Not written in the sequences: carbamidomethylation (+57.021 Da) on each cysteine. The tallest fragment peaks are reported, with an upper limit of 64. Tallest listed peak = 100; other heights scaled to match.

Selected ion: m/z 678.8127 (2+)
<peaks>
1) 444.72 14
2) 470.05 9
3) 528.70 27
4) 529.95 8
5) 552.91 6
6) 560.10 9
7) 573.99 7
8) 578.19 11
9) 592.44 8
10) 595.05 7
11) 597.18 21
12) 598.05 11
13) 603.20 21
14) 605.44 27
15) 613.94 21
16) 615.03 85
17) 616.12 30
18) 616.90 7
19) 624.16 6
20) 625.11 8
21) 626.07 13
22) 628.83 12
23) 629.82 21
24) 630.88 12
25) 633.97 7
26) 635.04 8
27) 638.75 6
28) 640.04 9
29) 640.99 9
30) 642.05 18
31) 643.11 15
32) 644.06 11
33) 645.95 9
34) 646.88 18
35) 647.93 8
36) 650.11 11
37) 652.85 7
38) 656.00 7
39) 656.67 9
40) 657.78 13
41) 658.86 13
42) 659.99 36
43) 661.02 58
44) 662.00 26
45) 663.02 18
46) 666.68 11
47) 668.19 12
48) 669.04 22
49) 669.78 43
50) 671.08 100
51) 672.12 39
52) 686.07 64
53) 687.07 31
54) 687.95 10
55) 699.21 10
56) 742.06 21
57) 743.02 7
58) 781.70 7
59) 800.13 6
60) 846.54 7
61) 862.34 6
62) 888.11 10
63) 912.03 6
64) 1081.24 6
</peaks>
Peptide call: KEEEVAPPAEEE - 40%; alternatively something else - 60%
Precursor neutral mass: 1355.611 Da
Peak identities:
573.99  y5
671.08  y6 +P
742.06  y7 +A
615.03  b5
686.07  b6 +A
1081.24  y10-H2O
597.18  b5-H2O
668.19  b6-H2O
862.34  b8-H2O
669.78  parent-H2O²⁺
616.12  b5+i
672.12  y6+i
687.07  b6+i
743.02  y7+i

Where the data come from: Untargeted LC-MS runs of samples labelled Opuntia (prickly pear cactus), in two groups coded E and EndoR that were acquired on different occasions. Digestion of the proteins employed trypsin. The technique used to fragment the peptides was CID. The fragment scans are low resolution (about ±0.5 m/z).